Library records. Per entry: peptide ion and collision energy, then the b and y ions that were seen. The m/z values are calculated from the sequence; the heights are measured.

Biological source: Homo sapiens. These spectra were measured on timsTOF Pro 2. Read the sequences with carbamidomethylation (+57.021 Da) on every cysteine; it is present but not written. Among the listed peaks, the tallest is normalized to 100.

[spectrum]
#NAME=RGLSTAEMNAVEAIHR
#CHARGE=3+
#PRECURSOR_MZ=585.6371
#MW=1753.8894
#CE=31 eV
#Mass,Intensity,Ion
312.178,15.0,y2
327.214,34.6,b3
362.709,6.5,y6^2
414.246,17.0,b4
423.711,74.5,b8^2
425.262,24.8,y3
480.732,15.0,b9^2
496.299,20.9,y4
515.294,37.9,b5
516.251,39.2,b10^2
520.769,40.5,y9^2
585.290,34.6,y10^2
586.331,33.3,b6
625.342,100.0,y5
714.849,57.5,y13^2
715.373,94.8,b7
724.410,79.1,y6
795.447,14.4,y7
846.414,24.2,b8
909.490,16.3,y8
960.457,21.6,b9
1031.494,35.3,b10
1040.531,18.3,y9
1169.573,7.8,y10
1259.605,15.0,b12

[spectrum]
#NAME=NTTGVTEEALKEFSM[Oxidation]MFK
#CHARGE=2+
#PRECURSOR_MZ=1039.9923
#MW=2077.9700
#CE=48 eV
#Mass,Intensity,Ion
216.098,100.0,b2
374.167,43.4,b4
425.222,31.6,y3
473.235,67.1,b5
574.283,68.4,b6
659.289,67.1,y5
806.358,17.1,y6
1016.490,13.2,b10
1063.495,59.2,y8
1176.579,13.2,y9
1247.616,14.5,y10
1376.659,13.2,y11
1507.728,47.4,b14
1606.749,13.2,y13

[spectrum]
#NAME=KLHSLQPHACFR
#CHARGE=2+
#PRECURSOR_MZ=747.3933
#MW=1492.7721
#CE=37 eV
#Mass,Intensity,Ion
379.245,48.1,b3
466.277,38.3,b4
553.255,56.8,y4
579.361,70.4,b5
690.314,50.6,y5
707.420,55.6,b6
787.367,100.0,y6
915.425,12.3,y7
1028.509,13.6,y8
1115.542,27.1,y9
1252.600,74.1,y10
1365.684,12.3,y11

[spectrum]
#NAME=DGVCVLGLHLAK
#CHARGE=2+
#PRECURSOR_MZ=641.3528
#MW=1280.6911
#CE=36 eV
#Mass,Intensity,Ion
272.124,100.0,b3
432.155,16.9,b4
468.293,59.7,y4
531.223,15.6,b5
581.377,85.7,y5
638.398,96.1,y6
751.482,33.8,y7
850.551,31.2,y8
1010.582,13.0,y9

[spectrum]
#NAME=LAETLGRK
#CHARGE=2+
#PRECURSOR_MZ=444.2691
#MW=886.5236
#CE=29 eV
#Mass,Intensity,Ion
185.128,71.3,b2
360.235,32.2,y3
473.319,46.9,y4
574.367,100.0,y5
703.410,56.5,y6
774.447,60.0,y7

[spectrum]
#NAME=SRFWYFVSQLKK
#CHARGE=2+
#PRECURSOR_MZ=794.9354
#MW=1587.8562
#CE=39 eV
#Mass,Intensity,Ion
244.140,48.5,b2
275.208,60.6,y2
388.292,45.5,y3
391.209,41.4,b3
516.350,11.1,y4
577.288,100.0,b4
603.382,61.6,y5
702.451,42.4,y6
740.352,11.1,b5
849.519,13.1,y7
887.420,11.1,b6
986.488,74.8,b7
1073.520,32.3,b8
1198.662,23.2,y9
1201.579,13.1,b9
1314.663,26.3,b10
1345.730,44.4,y10
1442.758,11.1,b11

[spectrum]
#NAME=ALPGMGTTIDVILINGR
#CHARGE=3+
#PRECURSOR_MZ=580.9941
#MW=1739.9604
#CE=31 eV
#Mass,Intensity,Ion
232.140,61.9,y2
346.183,45.4,y3
459.267,76.3,y4
572.352,100.0,y5
685.436,35.1,y6
729.360,51.6,b8
784.504,25.8,y7
899.531,57.7,y8
1113.663,21.7,y10
1214.710,26.8,y11
1271.732,10.3,y12

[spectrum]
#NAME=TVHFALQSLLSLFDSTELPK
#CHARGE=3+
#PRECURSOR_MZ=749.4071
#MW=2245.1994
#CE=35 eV
#Mass,Intensity,Ion
244.166,11.1,y2
278.648,9.4,b5^2
338.182,59.0,b3
357.250,23.1,y3
442.735,79.5,b8^2
468.737,40.2,y8^2
486.292,8.5,y4
499.277,100.0,b9^2
525.279,24.8,y9^2
555.819,43.6,b10^2
556.288,18.8,b5
599.335,29.1,b11^2
669.372,19.7,b6
674.372,50.4,y6
789.399,20.5,y7
789.425,53.9,y14^2
797.430,32.5,b7
884.462,63.2,b8
936.467,61.5,y8
997.547,18.8,b9
1049.551,39.3,y9
1050.554,18.8,b19^2
1110.631,50.4,b10
1136.583,41.9,y10
1249.667,8.5,y11
1310.747,23.1,b12

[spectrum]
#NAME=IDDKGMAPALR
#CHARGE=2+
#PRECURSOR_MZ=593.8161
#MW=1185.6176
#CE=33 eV
#Mass,Intensity,Ion
229.118,5.1,b2
288.203,1.4,y2
344.145,5.4,b3
359.240,3.6,y3
456.293,44.9,y4
472.240,6.7,b4
527.330,25.0,y5
529.262,9.4,b5
658.370,36.2,y6
660.302,2.9,b6
715.392,100.0,y7
731.339,5.0,b7
828.392,1.6,b8
843.487,11.1,y8
899.429,0.9,b9
958.514,5.7,y9
1012.513,1.8,b10
1073.541,4.1,y10

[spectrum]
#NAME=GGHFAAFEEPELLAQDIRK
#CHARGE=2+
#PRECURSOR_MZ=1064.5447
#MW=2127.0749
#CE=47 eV
#Mass,Intensity,Ion
416.298,100.0,y3
470.215,12.4,b5
531.325,23.7,y4
541.252,49.5,b6
659.383,26.8,y5
688.320,23.7,b7
730.421,12.4,y6
817.363,12.4,b8
946.405,11.3,b9
1182.684,32.0,y10
1311.727,11.3,y11
1398.669,41.2,b13
1440.769,10.3,y12
1658.875,14.4,y14

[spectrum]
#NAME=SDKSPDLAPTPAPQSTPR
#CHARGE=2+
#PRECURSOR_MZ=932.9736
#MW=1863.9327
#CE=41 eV
#Mass,Intensity,Ion
331.161,25.3,b3
418.193,12.0,b4
460.251,30.1,y4
515.246,75.9,b5
630.273,14.5,b6
685.363,48.2,y6
743.357,57.8,b7
756.400,73.5,y7
814.394,66.3,b8
853.453,89.2,y8
911.447,59.0,b9
1012.495,33.7,b10
1051.553,56.6,y10
1122.590,32.5,y11
1180.584,43.4,b12
1447.754,100.0,y14
1593.776,13.3,b16

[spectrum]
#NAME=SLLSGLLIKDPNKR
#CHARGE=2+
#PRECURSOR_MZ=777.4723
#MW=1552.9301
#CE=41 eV
#Mass,Intensity,Ion
514.310,37.5,y4
571.345,100.0,b6
629.337,30.6,y5
757.432,51.4,y6
870.516,16.7,y7
1040.635,76.4,b10
1096.684,13.9,y9
1153.705,55.6,y10
1240.737,65.3,y11

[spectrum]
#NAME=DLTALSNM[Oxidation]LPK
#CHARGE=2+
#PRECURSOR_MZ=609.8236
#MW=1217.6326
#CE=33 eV
#Mass,Intensity,Ion
229.118,59.4,b2
244.166,26.4,y2
330.166,23.6,b3
357.250,86.8,y3
401.203,10.4,b4
504.285,27.4,y4
514.287,25.5,b5
618.328,9.4,y5
705.360,93.4,y6
818.444,28.3,y7
889.481,100.0,y8
990.529,44.3,y9

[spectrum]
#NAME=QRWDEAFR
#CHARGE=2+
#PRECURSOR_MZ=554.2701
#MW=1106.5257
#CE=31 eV
#Mass,Intensity,Ion
285.167,12.0,b2
322.187,45.1,y2
393.224,52.2,y3
522.267,53.3,y4
586.273,100.0,b4
637.294,38.0,y5
715.316,20.7,b5
786.353,30.4,b6
823.373,81.5,y6
933.421,32.1,b7